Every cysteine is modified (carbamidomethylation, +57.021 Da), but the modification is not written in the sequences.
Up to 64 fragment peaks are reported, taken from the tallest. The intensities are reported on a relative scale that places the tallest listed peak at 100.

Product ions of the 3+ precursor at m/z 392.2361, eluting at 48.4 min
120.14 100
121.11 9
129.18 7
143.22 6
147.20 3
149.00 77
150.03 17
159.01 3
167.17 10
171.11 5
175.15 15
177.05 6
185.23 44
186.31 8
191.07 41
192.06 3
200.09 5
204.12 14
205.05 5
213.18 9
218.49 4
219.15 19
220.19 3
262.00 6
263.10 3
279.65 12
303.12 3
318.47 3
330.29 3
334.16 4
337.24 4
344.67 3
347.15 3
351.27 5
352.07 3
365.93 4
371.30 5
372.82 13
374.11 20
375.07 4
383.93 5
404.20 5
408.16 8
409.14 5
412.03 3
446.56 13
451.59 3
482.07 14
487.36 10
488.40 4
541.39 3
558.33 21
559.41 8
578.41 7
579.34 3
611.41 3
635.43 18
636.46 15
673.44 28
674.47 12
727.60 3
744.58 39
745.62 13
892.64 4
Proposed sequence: IVAFADALAKR
Estimated confidence: firm
Chemical formula: C54H91N15O14; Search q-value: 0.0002; Measured neutral mass: 1173.686 Da
Peak labels:
120.14 100 imm F
121.11 9 unassigned
129.18 7 unassigned
143.22 6 unassigned
147.20 3 unassigned
149.00 77 unassigned
150.03 17 unassigned
159.01 3 unassigned
167.17 10 unassigned
171.11 5 unassigned
175.15 15 y1
177.05 6 unassigned
185.23 44 a2
186.31 8 unassigned
191.07 41 unassigned
192.06 3 unassigned
200.09 5 unassigned
204.12 14 unassigned
205.05 5 unassigned
213.18 9 b2
218.49 4 unassigned
219.15 19 unassigned
220.19 3 unassigned
262.00 6 unassigned
263.10 3 unassigned
279.65 12 y5++
303.12 3 unassigned
318.47 3 unassigned
330.29 3 unassigned
334.16 4 unassigned
337.24 4 y6++
344.67 3 b7++
347.15 3 unassigned
351.27 5 unassigned
352.07 3 unassigned
365.93 4 unassigned
371.30 5 unassigned
372.82 13 y7++
374.11 20 unassigned
375.07 4 unassigned
383.93 5 unassigned
404.20 5 unassigned
408.16 8 unassigned
409.14 5 unassigned
412.03 3 unassigned
446.56 13 y8++
451.59 3 unassigned
482.07 14 y9++
487.36 10 y4
488.40 4 y4 isotope
541.39 3 y5-NH3
558.33 21 y5
559.41 8 y5 isotope
578.41 7 unassigned
579.34 3 unassigned
611.41 3 unassigned
635.43 18 unassigned
636.46 15 unassigned
673.44 28 y6
674.47 12 y6 isotope
727.60 3 unassigned
744.58 39 y7
745.62 13 y7 isotope
892.64 4 unassigned

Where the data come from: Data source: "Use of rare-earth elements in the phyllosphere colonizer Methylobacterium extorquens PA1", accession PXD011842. Species of origin: Methylorubrum extorquens PA1. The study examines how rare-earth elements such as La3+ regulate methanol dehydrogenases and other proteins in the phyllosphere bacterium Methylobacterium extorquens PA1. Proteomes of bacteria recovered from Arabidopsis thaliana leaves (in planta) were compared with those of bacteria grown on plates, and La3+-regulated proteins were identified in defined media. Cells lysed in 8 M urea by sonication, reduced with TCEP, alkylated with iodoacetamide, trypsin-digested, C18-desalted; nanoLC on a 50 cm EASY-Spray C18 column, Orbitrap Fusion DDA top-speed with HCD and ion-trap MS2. Digestion enzyme: trypsin. The instrument was Orbitrap Fusion, and the fragmentation method was HCD. MS2 resolution: low (0.5 m/z tolerance).